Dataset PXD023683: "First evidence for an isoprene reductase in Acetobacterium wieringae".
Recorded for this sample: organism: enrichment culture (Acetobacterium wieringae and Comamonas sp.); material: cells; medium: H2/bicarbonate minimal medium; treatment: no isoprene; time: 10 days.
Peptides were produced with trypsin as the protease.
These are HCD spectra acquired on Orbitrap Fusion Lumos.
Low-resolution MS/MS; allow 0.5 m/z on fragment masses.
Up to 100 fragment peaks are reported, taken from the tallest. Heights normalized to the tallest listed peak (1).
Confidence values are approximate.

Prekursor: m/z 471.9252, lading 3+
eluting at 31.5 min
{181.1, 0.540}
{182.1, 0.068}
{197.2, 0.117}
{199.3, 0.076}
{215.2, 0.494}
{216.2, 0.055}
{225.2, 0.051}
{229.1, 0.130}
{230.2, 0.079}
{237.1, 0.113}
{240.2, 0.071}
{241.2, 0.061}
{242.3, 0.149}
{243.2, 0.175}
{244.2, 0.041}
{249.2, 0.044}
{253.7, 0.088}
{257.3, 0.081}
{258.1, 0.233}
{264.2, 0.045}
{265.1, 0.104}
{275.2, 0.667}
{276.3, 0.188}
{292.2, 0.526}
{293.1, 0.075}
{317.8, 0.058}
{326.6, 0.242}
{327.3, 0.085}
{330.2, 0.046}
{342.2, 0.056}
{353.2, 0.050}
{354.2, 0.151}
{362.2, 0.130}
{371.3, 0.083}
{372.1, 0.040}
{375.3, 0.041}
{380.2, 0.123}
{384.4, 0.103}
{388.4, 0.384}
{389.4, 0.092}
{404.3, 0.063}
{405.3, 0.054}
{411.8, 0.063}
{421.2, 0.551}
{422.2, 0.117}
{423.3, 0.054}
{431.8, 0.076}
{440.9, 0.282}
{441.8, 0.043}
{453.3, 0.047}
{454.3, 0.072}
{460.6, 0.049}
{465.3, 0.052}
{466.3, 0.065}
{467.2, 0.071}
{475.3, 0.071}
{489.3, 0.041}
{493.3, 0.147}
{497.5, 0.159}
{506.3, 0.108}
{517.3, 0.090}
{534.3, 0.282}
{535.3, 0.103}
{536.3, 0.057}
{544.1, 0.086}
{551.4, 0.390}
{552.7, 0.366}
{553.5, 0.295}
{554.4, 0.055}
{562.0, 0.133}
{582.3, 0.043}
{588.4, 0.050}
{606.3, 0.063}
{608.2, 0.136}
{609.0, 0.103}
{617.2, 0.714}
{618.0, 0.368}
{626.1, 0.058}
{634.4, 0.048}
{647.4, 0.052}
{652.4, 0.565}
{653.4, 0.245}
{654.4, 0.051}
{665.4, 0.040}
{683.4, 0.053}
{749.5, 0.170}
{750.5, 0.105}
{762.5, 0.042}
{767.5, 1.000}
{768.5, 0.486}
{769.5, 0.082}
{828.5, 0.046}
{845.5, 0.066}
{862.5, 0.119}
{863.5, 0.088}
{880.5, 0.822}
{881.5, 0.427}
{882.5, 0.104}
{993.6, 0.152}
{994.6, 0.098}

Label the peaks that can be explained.
m/z 275.2: y2
m/z 388.4: y3
m/z 551.4: y4
m/z 652.4: y5
m/z 767.5: y6
m/z 384.4: y6 2+
m/z 880.5: y7
m/z 440.9: y7 2+
m/z 993.6: y8
m/z 497.5: y8 2+
m/z 562.0: y9 2+
m/z 292.2: b2
m/z 421.2: b3
m/z 534.3: b4
m/z 647.4: b5
m/z 762.5: b6
m/z 257.3: y2-H2O
m/z 749.5: y6-H2O
m/z 862.5: y7-H2O
m/z 517.3: b4-NH3
m/z 845.5: b7-H2O
m/z 264.2: a2
m/z 506.3: a4
m/z 389.4: y3 isotope
m/z 422.2: b3 isotope
m/z 535.3: b4 isotope
m/z 653.4: y5 isotope
m/z 750.5: y6-H2O isotope
m/z 768.5: y6 isotope
m/z 881.5: y7 isotope
m/z 994.6: y8 isotope

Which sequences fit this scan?
1. YQEILDTYIKK 99%

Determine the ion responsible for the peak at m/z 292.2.
The m/z 292.2 peak is b2, meaning the first 2 residues (YQ), charge 1+.

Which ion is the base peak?
What appears at m/z 767.5 is y6, namely the last 6 residues (DTYIKK), charge 1+.

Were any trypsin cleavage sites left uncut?
Cleavage did not occur after K10; the total is 1.